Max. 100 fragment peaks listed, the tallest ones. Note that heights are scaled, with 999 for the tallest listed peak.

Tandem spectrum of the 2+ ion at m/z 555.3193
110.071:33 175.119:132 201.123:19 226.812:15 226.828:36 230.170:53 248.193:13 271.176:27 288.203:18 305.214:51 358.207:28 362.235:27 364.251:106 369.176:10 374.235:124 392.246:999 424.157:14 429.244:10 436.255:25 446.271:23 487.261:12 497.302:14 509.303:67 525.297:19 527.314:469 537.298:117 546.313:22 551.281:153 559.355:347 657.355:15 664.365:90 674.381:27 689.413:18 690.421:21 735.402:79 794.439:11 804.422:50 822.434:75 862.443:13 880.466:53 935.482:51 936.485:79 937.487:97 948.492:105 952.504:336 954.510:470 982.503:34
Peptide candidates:
1. (tmtpro)-MDLASLR (prob. 0.99)
PTMs: a TMTpro tag on the N-terminus
Formula: C41[13C]7H85N11[15N]2O14S
Calculated mass: 1108.6235 Da
Precursor error: +0.5 ppm
Share of listed intensity explained: 26%
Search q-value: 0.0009
Measured neutral mass: 1108.624 Da
Peak annotations: y1 = 175.119, y2-NH3 = 271.176, y2 = 288.203, tag ion = 305.214, y3-NH3 = 358.207, y4-NH3 = 429.244, b1 = 436.255, y4 = 446.271, p-H2O++ = 546.313, b2 = 551.281, y5 = 559.355, y6-NH3 = 657.355, b3 = 664.365, y6 = 674.381, b4 = 735.402, a5 = 794.439, b5-H2O = 804.422, b5 = 822.434

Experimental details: Enzyme: trypsin. Note that the instrument was Orbitrap Fusion Lumos.